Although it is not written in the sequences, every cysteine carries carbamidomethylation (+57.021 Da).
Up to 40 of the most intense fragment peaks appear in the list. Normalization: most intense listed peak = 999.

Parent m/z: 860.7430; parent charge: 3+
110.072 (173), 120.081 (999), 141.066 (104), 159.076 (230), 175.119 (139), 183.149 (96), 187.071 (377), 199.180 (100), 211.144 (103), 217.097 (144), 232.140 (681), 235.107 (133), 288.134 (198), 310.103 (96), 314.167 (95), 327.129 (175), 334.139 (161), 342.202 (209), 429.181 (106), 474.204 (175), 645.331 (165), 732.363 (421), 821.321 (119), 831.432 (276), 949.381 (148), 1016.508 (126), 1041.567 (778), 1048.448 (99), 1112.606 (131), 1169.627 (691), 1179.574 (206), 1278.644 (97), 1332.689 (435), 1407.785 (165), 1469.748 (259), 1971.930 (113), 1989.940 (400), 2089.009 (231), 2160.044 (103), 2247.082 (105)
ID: GEFSAVGTTCTHYGAPLVSGALGDGR (0.99)
Modified residues: only the fixed ones | Chemical formula: C110H170N32O38S | Calculated mass: 2579.2075 Da | Error: -0.1 ppm | Share of listed intensity explained: 78% | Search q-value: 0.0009 | Measured neutral mass: 2579.207 Da
Peak annotations:
110.072 173 H immonium
120.081 999 F immonium
141.066 104 none
159.076 230 a2
175.119 139 y1
183.149 96 int. PL-CO
187.071 377 b2
199.180 100 none
211.144 103 int. PL
217.097 144 int. FS-H2O
232.140 681 y2
235.107 133 int. FS
288.134 198 none
310.103 96 none
314.167 95 y7-H2O²⁺
327.129 175 none
334.139 161 b3
342.202 209 none
429.181 106 none
474.204 175 none
645.331 165 y7
732.363 421 y8
821.321 119 none
831.432 276 y9
949.381 148 none
1016.508 126 none
1041.567 778 y11
1048.448 99 none
1112.606 131 y12
1169.627 691 y13
1179.574 206 none
1278.644 97 none
1332.689 435 y14
1407.785 165 none
1469.748 259 y15
1971.930 113 y20-H2O
1989.940 400 y20
2089.009 231 y21
2160.044 103 y22
2247.082 105 y23

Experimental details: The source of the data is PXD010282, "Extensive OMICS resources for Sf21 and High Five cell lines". Organisms in this study: Spodoptera frugiperda and Trichoplusia ni. Recorded for this sample: strain: Sf21; material: cells; extract: tryptic peptides, high pH reversed-phase prefractionated; method: MaxQuant Andromeda peak list, HCD FTMS. Proteolysis was carried out with trypsin. Fragment peaks have been charge-reduced to 1+ wherever their charge could be determined.